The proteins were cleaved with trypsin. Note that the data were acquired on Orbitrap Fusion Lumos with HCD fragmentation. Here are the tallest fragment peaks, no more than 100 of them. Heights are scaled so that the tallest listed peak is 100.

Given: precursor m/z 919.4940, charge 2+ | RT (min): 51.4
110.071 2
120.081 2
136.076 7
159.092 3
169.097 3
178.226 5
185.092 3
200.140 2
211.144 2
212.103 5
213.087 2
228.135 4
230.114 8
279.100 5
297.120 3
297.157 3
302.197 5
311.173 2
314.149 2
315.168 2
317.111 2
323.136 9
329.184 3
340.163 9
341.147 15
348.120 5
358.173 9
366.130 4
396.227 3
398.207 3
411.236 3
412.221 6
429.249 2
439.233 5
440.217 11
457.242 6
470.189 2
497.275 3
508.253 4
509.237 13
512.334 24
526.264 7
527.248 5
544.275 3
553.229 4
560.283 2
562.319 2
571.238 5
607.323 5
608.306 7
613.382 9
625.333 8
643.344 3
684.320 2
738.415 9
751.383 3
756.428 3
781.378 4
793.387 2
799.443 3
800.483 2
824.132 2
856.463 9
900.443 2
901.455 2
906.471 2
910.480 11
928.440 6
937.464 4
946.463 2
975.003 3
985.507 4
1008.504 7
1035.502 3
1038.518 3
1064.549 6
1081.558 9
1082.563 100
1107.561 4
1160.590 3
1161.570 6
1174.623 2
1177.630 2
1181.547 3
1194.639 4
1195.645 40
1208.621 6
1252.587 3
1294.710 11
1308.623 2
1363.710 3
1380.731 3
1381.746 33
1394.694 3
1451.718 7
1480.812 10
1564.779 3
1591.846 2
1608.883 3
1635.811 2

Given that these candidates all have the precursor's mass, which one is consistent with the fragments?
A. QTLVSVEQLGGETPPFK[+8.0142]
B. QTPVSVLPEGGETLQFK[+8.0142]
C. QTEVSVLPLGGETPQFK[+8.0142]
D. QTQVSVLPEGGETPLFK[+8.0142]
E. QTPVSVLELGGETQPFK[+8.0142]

Answer: D (QTQVSVLPEGGETPLFK[+8.0142]).

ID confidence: secure
Explained peaks: {"y2 +FK[+8.0142]": 302.197, "y4 +PL": 512.334, "y5 +T": 613.382, "y7 +GE": 799.443, "y8 +G": 856.463, "y9 +E": 985.507, "y10 +P": 1082.563, "y11 +L": 1195.645, "y12 +V": 1294.710, "y13 +S": 1381.746, "y14 +V": 1480.812, "y15 +Q": 1608.883, "b2 +QT": 230.114, "b3 +Q": 358.173, "b4 +V": 457.242, "b5 +S": 544.275, "b6 +V": 643.344, "b7 +L": 756.428, "y10-18": 1064.549, "y11-18": 1177.630, "y15-17": 1591.846, "b2-18": 212.103, "b2-17": 213.087, "b3-18": 340.163, "b3-17": 341.147, "b4-18": 439.233, "b4-17": 440.217, "b5-18": 526.264, "b5-17": 527.248, "b6-18": 625.333, "b7-18": 738.415, "a4": 429.249, "parent-18^2": 910.480, "internal-QV-28": 200.140, "internal-LP": 211.144, "internal-QV": 228.135, "internal-QVS-18": 297.157, "internal-TQV-18": 311.173, "internal-QVS": 315.168, "internal-TQV": 329.184, "internal-PEGGE": 470.189, "internal-PEGGET": 571.238, "F immonium": 120.081}